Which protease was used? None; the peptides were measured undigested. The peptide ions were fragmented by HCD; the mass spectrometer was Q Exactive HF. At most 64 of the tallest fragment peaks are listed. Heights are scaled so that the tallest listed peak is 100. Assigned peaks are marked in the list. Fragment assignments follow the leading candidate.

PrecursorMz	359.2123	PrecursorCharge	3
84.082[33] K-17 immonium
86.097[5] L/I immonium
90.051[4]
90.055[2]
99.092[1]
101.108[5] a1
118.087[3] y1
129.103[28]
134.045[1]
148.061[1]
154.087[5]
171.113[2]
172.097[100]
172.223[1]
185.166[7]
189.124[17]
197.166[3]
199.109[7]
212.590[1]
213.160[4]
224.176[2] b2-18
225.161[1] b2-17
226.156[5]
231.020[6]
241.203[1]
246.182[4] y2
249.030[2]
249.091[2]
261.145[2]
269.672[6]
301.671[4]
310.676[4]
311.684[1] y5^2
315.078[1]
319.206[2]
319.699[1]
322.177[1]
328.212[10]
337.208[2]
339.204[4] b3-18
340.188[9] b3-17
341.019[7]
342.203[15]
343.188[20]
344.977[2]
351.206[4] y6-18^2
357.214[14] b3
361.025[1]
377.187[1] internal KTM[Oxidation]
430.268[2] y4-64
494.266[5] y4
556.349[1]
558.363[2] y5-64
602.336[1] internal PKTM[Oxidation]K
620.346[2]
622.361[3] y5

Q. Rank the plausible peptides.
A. KLDPKTM[Oxidation]KV
Chance of being right: 99%